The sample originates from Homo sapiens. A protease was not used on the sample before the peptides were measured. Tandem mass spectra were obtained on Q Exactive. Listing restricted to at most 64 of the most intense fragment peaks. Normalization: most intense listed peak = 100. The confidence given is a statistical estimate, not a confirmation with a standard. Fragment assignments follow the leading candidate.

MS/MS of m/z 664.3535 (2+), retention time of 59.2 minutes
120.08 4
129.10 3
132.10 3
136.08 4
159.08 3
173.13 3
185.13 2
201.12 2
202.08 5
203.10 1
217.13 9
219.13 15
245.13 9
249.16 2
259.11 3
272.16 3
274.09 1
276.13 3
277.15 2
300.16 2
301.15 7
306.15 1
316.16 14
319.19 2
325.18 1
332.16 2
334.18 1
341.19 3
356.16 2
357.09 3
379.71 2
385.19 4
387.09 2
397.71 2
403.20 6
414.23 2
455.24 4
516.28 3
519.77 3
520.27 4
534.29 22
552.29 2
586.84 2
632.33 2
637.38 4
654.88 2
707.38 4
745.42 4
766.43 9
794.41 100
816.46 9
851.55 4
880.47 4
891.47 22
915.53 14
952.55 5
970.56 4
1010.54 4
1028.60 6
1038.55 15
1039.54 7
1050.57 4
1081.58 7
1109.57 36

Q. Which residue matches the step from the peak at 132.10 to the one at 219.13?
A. Subtraction gives 87.03, which matches the residue mass of serine (S) (87.03).

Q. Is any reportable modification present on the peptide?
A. No modifications to list.

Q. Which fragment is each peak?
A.
132.10: y1
219.13: y2
534.29: y5
341.19: b3
455.24: b4
552.29: b5
794.41: b7
397.71: b7²⁺
891.47: b8
1038.55: b9
519.77: b9²⁺
1109.57: b10
201.12: y2-H2O
272.16: y3-H2O
516.28: y5-H2O
1010.54: a9
1081.58: a10
159.08: AS internal
217.13: PF-CO internal
245.13: PF internal
306.15: FAS internal
316.16: PFA internal
325.18: NPL internal
403.20: PFAS internal
120.08: F immonium

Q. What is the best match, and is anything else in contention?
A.
1. SPRNPLEPFASL (prob. 99%)

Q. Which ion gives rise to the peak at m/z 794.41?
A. m/z 794.41 is identified as b7, representing the first 7 residues (SPRNPLE), charge 1+.

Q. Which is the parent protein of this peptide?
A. Protein Jade-1 (JADE1, Q6IE81), residues 392 to 403.

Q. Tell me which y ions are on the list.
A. y1, y2 and y5.

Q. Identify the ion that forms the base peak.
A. The peak at m/z 794.41 is the ion b7, which here means the first 7 residues (SPRNPLE), charge 1+.